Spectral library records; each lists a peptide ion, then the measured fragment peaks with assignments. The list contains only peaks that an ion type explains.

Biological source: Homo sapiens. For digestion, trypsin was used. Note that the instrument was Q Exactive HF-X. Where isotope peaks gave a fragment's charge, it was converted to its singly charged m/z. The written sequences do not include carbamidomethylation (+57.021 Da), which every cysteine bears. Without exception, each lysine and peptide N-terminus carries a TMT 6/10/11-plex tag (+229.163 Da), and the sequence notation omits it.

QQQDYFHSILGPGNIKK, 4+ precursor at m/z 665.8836
• 101.071 → 18 immonium Q,
• 110.072 → 100 immonium H,
• 120.081 → 30 immonium F,
• 136.076 → 32 immonium Y,
• 155.082 → 5 int GP,
• 173.129 → 7 int SI-CO,
• 201.124 → 6 int SI,
• 207.088 → 5 int HS-H2O,
• 225.099 → 12 int HS,
• 230.171 → 64 intact tag,
• 257.141 → 5 int FH-CO,
• 285.135 → 6 int FH,
• 358.230 → 11 b1,
• 376.277 → 19 y1,
• 486.288 → 8 b2,
• 614.347 → 5 b3,
• 712.349 → 6 b4-NH3,
• 729.375 → 74 b4,
• 733.536 → 5 y2,
• 864.442 → 6 a5,
• 892.439 → 44 b5,
• 1011.513 → 13 a6,
• 1039.508 → 44 b6,
• 1114.738 → 42 y6,
• 1148.572 → 9 a7,
• 1171.760 → 78 y7,
• 1176.567 → 21 b7,
• 1235.605 → 9 a8,
• 1245.589 → 24 b8-H2O,
• 1263.600 → 20 b8,
• 1284.844 → 48 y8,
• 1397.928 → 12 y9,
• 1484.960 → 21 y10,
• 1604.009 → 5 y11-H2O
ID confidence: 0.99

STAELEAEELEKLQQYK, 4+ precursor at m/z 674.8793
• 101.071 → 6 immonium Q,
• 102.055 → 40 immonium E,
• 136.076 → 10 immonium Y,
• 173.093 → 7 int TA,
• 201.088 → 21 int AE,
• 215.140 → 9 int EL-CO,
• 230.171 → 85 intact tag,
• 241.083 → 6 int EE-H2O,
• 243.135 → 15 int EL,
• 259.094 → 9 int EE,
• 330.131 → 7 int EAE,
• 376.277 → 38 y1,
• 418.251 → 6 b2,
• 487.310 → 14 int EK,
• 489.289 → 20 b3,
• 539.341 → 31 y2,
• 590.337 → 9 a4,
• 600.394 → 14 int LEK,
• 618.332 → 100 b4,
• 650.373 → 7 y3-NH3,
• 667.400 → 23 y3,
• 729.437 → 7 int ELEK,
• 731.416 → 57 b5,
• 777.448 → 5 y4-H2O,
• 778.432 → 7 y4-NH3,
• 795.460 → 13 y4,
• 860.459 → 55 b6,
• 908.544 → 7 y5,
• 931.496 → 21 b7,
• 1060.538 → 8 b8,
• 1189.583 → 7 b9,
• 1265.802 → 18 y6,
• 1377.824 → 6 y7-NH3,
• 1394.847 → 25 y7,
• 1507.931 → 22 y8,
• 1636.974 → 16 y9,
• 1766.015 → 12 y10,
• 1788.970 → 8 b12,
• 1837.056 → 8 y11
ID confidence: 0.99

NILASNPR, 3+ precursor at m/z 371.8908
• 112.087 → 3 immonium R-NH3,
• 158.093 → 7 y1-NH3,
• 175.119 → 21 y1,
• 202.083 → 2 int SN,
• 230.171 → 20 intact tag,
• 255.146 → 35 y2-NH3,
• 272.172 → 19 y2,
• 316.219 → 13 a1,
• 344.214 → 100 b1,
• 369.189 → 6 y3-NH3,
• 386.216 → 4 y3,
• 429.303 → 41 a2,
• 457.298 → 70 b2,
• 473.248 → 23 y4,
• 526.275 → 5 y5-H2O,
• 544.285 → 50 y5,
• 570.383 → 8 b3,
• 641.419 → 1 b4,
• 657.370 → 2 y6
ID confidence: 0.99